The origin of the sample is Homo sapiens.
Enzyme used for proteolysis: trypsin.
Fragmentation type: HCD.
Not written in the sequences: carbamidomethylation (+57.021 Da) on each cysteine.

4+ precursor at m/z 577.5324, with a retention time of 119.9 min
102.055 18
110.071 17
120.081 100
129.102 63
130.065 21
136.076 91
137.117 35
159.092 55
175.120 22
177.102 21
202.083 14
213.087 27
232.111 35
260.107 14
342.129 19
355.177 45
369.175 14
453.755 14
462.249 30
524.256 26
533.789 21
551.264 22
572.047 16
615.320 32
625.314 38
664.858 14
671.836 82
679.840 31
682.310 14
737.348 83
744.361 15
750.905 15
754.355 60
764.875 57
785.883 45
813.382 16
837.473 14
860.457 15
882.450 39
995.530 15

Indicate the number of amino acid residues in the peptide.
Peptide length = 18 residues.

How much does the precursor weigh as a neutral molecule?
2306.100 Da. Working: subtract the proton mass 1.00728 from the m/z, then multiply by 4.

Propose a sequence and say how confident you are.
CVKYWPDEYALKEYGVMR (confidence 0.99)

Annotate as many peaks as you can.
[(102.055, "E immonium"), (136.076, "Y immonium"), (159.092, "W immonium"), (175.120, "y(1)"), (213.087, "internal PD"), (232.111, "a(2)"), (260.107, "b(2)"), (342.129, "internal PDE"), (369.175, "b(5)++"), (462.249, "y(4)"), (524.256, "y(13)+++"), (533.789, "y(9)++"), (551.264, "b(4)"), (615.320, "y(10)++"), (625.314, "y(5)"), (679.840, "y(11)++"), (737.348, "b(5)"), (754.355, "y(6)"), (785.883, "y(13)++"), (882.450, "y(7)"), (995.530, "y(8)")]

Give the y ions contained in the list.
y1, y4, y5, y6, y7, y8, y9, y10, y11 and y13.

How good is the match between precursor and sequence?
Calculated m/z: 577.5289; error: +6.1 ppm.